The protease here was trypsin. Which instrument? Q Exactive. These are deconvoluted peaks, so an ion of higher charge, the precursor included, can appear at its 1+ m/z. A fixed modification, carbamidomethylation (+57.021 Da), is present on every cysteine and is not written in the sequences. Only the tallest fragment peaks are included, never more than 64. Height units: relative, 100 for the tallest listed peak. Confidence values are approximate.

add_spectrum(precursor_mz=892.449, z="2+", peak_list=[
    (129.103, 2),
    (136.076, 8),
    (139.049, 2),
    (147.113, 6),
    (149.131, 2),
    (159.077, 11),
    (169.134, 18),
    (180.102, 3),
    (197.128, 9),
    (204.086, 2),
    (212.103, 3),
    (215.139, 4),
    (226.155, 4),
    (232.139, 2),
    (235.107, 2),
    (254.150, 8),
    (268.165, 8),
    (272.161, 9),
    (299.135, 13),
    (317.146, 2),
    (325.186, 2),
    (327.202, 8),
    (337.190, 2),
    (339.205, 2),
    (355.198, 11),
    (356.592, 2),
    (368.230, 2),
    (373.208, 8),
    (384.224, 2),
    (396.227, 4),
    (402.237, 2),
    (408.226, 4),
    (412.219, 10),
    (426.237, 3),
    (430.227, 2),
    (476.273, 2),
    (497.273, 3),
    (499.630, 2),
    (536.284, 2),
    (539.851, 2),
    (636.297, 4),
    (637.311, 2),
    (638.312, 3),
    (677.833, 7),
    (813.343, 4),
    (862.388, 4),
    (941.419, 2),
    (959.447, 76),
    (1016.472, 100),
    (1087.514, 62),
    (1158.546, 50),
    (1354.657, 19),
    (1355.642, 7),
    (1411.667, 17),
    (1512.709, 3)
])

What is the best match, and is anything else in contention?
SAITGPVAAGPPECESIK
Match confidence: secure

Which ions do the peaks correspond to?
{"y1-H2O+": 129.10, "y1+": 147.11, "b2+": 159.08, "internal-PV-CO": 169.13, "internal-PV": 197.13, "internal-IT": 215.14, "b3-H2O+": 254.15, "internal-PVA": 268.17, "b3+": 272.16, "internal-GPVA": 325.19, "internal-PVAA": 339.21, "b4-H2O+": 355.20, "b4+": 373.21, "a5+": 402.24, "b5-H2O+": 412.22, "b5+": 430.23, "y4+": 476.27, "y5+": 636.30, "y13++": 677.83, "y7+": 862.39, "y8+": 959.45, "y9+": 1016.47, "y10+": 1087.51, "y11+": 1158.55, "y13+": 1354.66, "y14+": 1411.67, "y15+": 1512.71}

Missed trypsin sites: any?
Missed sites: 0.